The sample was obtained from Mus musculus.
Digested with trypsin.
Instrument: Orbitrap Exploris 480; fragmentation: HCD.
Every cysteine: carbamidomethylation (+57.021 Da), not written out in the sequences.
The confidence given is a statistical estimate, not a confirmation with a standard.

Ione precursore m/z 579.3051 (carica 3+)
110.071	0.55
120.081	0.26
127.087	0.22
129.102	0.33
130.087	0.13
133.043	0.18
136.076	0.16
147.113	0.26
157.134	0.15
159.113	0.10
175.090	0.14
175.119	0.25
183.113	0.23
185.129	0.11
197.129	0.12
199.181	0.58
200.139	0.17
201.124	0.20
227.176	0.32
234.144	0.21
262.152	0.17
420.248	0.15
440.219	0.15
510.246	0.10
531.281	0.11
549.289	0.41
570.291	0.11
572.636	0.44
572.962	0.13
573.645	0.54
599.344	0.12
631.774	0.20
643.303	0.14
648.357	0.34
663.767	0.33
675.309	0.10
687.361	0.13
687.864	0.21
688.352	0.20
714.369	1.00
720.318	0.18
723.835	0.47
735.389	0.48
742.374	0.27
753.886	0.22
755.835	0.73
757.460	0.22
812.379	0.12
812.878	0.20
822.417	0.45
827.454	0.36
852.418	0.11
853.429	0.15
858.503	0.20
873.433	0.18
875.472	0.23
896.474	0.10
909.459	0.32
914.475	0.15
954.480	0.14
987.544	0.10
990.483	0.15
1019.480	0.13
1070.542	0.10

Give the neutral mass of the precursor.
First m/z − 1.00728, then × 3: 1734.893 Da.

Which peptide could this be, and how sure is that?
KLEIDDLSSSVESVSK (confidence 0.99)

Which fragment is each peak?
y(1)-H2O: 129.102
y(1)-NH3: 130.087
y(1): 147.113
y(2): 234.144
y(4): 420.248
y(5)-H2O: 531.281
y(5): 549.289
b(5): 599.344
y(6): 648.357
b(6): 714.369
y(7): 735.389
y(8): 822.417
b(7): 827.454
b(8)-H2O: 896.474
y(9): 909.459
b(8): 914.475
b(10)-H2O: 1070.542

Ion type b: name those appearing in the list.
b5, b6, b7 and b8.

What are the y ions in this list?
y1, y2, y4, y5, y6, y7, y8 and y9.

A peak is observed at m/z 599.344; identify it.
The peak at m/z 599.344 comes from b(5), that is, the first 5 residues (KLEID), charge 1+.